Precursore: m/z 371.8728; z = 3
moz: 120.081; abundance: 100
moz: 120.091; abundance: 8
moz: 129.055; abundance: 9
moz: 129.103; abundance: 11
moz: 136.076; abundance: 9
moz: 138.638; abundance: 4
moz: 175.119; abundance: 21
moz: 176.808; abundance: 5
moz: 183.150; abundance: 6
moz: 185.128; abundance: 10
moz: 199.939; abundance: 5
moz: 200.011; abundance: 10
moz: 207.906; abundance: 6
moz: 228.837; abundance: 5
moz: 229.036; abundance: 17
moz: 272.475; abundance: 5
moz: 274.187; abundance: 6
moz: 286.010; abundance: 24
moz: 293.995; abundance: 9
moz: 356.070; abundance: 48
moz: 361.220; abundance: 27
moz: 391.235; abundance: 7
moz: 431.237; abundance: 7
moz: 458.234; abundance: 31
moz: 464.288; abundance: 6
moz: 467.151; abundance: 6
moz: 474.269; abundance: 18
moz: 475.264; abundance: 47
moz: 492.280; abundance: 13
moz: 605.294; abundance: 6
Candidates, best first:
  KVYTFNSVR 0.99
PTMs: none
Theoretical neutral mass: 1112.5978 Da
Error: -1.1 ppm
Explained intensity: 58%
Cleavages seen: 6 of 8
Order taken from the database: K1-Y3
Ions assigned: 120.081 (imm. F) | 136.076 (imm. Y) | 175.119 (y1) | 274.187 (y2) | 361.220 (y3) | 391.235 (b3) | 458.234 (y4-17) | 464.288 (a4) | 474.269 (b4-18) | 475.264 (y4) | 492.280 (b4)

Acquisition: Species: Homo sapiens. Experimental condition: material: frontal cortex; clinical group: Alzheimer's disease. Peptides were generated by digestion with Lys-N. Note that the data were acquired on Orbitrap Eclipse with HCD fragmentation.